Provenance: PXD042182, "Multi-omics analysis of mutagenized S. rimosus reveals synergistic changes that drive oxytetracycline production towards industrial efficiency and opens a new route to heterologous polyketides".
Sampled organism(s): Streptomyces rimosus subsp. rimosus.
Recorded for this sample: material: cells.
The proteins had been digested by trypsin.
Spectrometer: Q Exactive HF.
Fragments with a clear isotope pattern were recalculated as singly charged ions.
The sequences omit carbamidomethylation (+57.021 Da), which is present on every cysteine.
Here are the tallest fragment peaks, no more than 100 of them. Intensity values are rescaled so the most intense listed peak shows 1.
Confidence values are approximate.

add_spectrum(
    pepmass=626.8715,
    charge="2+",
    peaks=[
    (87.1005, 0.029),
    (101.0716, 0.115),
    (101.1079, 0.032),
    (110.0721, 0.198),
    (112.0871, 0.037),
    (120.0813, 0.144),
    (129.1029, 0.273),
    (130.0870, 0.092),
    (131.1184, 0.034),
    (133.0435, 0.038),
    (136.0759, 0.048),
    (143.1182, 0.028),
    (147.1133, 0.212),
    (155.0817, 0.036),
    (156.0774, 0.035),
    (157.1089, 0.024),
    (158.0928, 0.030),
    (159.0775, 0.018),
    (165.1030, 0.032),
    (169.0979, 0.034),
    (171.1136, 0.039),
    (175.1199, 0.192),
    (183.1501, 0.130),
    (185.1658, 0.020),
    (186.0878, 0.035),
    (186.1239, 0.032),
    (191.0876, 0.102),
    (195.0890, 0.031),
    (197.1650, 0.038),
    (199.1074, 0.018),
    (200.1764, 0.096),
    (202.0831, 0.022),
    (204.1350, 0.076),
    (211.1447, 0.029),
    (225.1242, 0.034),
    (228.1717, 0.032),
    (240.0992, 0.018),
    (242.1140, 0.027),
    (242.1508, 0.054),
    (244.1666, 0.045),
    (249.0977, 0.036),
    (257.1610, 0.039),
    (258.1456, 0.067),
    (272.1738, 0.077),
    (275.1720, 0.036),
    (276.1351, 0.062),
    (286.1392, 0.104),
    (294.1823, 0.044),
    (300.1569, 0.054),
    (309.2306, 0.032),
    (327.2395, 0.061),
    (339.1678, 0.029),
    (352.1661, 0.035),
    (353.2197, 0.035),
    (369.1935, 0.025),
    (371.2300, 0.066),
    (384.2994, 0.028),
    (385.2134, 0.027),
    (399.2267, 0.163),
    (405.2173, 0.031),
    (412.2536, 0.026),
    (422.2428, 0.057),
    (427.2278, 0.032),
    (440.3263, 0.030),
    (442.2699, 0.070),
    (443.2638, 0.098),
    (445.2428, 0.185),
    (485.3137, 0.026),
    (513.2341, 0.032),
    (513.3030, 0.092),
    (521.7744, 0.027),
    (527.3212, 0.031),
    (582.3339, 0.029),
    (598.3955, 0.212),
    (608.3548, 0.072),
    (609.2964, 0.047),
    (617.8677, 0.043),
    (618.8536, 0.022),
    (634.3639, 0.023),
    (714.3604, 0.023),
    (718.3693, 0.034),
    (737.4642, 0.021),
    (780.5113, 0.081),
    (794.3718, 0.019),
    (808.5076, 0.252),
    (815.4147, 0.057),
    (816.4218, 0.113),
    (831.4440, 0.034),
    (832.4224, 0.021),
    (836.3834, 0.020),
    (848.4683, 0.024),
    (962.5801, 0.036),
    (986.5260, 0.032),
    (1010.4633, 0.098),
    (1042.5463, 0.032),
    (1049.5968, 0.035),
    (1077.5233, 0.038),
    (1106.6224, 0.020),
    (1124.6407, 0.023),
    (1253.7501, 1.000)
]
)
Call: RPLLVTGAPGSGK
Chance of being right: 0.90
Not ruled out: n/a
Modified residues: none; Elemental formula: C55H97N17O16; Precursor mass error: -1.2 ppm; Explained intensity: 21%; Cleavages seen: 5 of 12; Residues whose order the peaks leave open: R1-G7, P9-G10
Fragment matches: 129.10: y(1)-H2O, 808.51: b(8), 147.11: y(1), 445.24: y(5), 130.09: y(1)-NH3, 780.51: a(8), 204.14: y(2), 617.87: precursor-H2O²⁺, 112.09: R-NH3 immonium, 962.58: b(10), 427.23: y(5)-H2O, 101.11: K immonium, 186.12: y(2)-H2O, 737.46: b(7), 1106.62: b(12)